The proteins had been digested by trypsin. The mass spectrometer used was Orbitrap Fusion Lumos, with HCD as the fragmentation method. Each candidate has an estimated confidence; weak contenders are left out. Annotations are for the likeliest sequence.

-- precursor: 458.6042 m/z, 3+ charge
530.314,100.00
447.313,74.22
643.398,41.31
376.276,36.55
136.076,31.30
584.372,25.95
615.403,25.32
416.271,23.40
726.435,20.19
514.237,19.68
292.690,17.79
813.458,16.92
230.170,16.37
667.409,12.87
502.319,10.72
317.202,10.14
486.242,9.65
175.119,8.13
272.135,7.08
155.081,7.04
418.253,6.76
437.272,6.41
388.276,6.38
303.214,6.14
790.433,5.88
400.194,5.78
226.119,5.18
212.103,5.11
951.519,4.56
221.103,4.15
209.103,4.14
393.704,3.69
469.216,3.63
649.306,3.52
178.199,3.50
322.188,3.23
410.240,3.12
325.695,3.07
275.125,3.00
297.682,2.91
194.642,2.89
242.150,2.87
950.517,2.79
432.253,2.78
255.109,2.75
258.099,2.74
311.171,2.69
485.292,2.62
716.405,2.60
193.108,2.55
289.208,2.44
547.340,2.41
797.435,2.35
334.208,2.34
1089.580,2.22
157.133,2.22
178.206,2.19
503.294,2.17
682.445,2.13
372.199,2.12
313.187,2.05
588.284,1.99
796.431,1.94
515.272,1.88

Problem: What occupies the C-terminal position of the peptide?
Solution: K = lysine.

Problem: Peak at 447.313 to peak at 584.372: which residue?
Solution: The distance between the peaks is 137.059, which fits the residue mass of histidine (H), 137.059.

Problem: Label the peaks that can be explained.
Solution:
* 376.276 = y1+ +K[TMT6plex]
* 447.313 = y2+ +A
* 584.372 = y3+ +H
* 292.690 = y3++
* 317.202 = b1+ +[TMT6plex]-S
* 416.271 = b2+ +V
* 530.314 = b3+ +N
* 643.398 = b4+ +I
* 790.433 = b5+ +M[Oxidation]
* 667.409 = y4-CH4SO+
* 726.435 = b5-CH4SO+
* 289.208 = a1+
* 388.276 = a2+
* 502.319 = a3+
* 615.403 = a4+
* 437.272 = precursor-CH4SO+++
* 209.103 = internal HA
* 230.170 = tag ion

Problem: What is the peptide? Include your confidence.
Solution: [TMT6plex]-SVNIM[Oxidation]HAK[TMT6plex] - near certain

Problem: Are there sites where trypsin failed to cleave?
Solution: Zero missed sites.

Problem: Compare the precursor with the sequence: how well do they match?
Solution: Since the calculated m/z is 458.6040, the error works out to +0.4 ppm.

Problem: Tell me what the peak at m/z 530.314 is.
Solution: At m/z 530.314: b3+, corresponding to the first 3 residues (SVN), charge 1+.

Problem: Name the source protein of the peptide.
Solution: Cytochrome P450, family 4, subfamily f, polypeptide 37 (Cyp4f37, Q3V1F1), residues 170 to 177 (shared; other genes: 3).